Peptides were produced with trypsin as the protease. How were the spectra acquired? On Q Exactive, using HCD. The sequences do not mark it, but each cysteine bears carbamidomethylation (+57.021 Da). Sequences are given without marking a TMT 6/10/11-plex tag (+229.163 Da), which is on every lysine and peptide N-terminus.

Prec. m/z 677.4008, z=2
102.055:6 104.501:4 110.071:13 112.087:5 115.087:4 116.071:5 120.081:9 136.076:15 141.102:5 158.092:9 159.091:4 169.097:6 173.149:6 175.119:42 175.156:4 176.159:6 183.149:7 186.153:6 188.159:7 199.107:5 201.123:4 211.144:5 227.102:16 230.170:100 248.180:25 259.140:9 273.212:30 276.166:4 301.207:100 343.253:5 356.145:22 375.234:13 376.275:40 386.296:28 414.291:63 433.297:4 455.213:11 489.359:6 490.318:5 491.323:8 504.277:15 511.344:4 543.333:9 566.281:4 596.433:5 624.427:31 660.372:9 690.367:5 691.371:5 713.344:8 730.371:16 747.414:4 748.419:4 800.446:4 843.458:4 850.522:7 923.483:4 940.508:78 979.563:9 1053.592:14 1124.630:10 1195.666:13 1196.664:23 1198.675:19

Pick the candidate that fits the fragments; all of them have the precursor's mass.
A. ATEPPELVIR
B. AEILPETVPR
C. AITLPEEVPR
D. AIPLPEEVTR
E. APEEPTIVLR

The answer is D. Matching b and y ions: 3 for A, 4 for B, 5 for C, 14 for D and 3 for E.

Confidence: 0.99
Annotation:
- intact tag, 230.170
- b1, 301.207
- y8, 940.508
- b2, 414.291
- y1, 175.119
- b4, 624.427
- a1, 273.212
- a2, 386.296
- int. PEE, 356.145
- y6, 730.371
- int. PE, 227.102
- y4, 504.277
- y9, 1053.592
- y3, 375.234
- int. PEEV, 455.213
- y1-NH3, 158.092
- y2-NH3, 259.140
- b7, 979.563
- y6-NH3, 713.344
- b6, 850.522
- int. IP-CO, 183.149
- Imm-E, 102.055
- a4, 596.433
- int. IP, 211.144
- int. PE-CO, 199.107
- Imm-R-NH3, 112.087
- int. VT, 201.123
- y2, 276.166
- y7, 843.458
- b3, 511.344
- y8-NH3, 923.483
- int. PLPEE, 566.281